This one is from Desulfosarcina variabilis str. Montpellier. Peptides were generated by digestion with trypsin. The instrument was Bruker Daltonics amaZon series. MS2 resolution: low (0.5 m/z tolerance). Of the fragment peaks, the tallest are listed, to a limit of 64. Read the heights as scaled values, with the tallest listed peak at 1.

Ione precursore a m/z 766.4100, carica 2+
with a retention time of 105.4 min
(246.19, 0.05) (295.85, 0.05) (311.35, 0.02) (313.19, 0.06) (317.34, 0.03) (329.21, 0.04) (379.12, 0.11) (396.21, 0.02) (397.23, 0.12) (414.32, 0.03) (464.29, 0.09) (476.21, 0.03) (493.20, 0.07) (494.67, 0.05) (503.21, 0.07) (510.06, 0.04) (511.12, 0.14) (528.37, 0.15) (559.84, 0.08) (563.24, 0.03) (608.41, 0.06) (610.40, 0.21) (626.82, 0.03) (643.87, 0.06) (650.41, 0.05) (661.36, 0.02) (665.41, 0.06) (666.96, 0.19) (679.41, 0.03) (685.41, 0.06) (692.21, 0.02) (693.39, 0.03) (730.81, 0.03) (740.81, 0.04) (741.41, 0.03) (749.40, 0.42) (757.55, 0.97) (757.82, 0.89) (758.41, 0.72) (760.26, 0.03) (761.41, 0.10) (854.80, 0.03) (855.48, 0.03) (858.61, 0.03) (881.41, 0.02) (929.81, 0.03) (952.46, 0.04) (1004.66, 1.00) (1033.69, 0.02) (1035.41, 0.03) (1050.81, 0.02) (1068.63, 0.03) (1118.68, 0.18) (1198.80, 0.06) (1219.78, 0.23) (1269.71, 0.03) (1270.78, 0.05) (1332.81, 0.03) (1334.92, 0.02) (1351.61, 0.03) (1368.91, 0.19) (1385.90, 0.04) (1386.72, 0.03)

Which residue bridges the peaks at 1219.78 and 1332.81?
The gap amounts to 113.03; the matching residue is leucine or isoleucine (L/I) at residue mass 113.08.

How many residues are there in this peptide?
It has 14 residues.

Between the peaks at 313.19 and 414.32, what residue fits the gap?
The step is 101.13; threonine (T) has residue mass 101.05 and matches it.

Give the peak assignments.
[(246.19, "y(2)"), (317.34, "y(3)"), (464.29, "y(4)"), (563.24, "y(5)"), (1004.66, "y(9)"), (1118.68, "y(10)"), (559.84, "y(10)++"), (1219.78, "y(11)"), (610.40, "y(11)++"), (1332.81, "y(12)"), (666.96, "y(12)++"), (313.19, "b(3)"), (414.32, "b(4)"), (528.37, "b(5)"), (1068.63, "b(10)"), (761.41, "y(7)-NH3"), (396.21, "b(4)-H2O"), (397.23, "b(4)-NH3"), (511.12, "b(5)-NH3"), (608.41, "b(6)-NH3"), (952.46, "b(9)-NH3"), (1198.80, "b(11)-NH3"), (1269.71, "b(12)-NH3"), (1368.91, "b(13)-NH3"), (757.55, "prec-H2O++")]

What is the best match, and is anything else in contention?
QAITNPENTVFAVK, 0.99